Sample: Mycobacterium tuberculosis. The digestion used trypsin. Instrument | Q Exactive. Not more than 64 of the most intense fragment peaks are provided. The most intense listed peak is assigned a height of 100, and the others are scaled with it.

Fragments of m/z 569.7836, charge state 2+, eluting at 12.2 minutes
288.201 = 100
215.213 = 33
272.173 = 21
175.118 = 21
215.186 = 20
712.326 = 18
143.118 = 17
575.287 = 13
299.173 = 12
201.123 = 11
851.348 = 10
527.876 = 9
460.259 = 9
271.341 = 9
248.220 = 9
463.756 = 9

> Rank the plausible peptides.
- VAQQHDGDLR 0.99

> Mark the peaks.
mz,ion
288.201,y2
175.118,y1
712.326,y6
143.118,a2
575.287,y5
299.173,b3
851.348,b8
460.259,y4

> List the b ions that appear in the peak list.
b3 and b8.

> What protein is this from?
Putative glutamate--cysteine ligase 2 (Rv0433, P9WPK9), residues 355 to 364.

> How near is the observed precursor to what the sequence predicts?
Using the theoretical m/z of 569.7836, one obtains an error of 0.0 ppm.

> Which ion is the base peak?
The signal at m/z 288.201 is annotated y2: the last 2 residues (LR), charge 1+.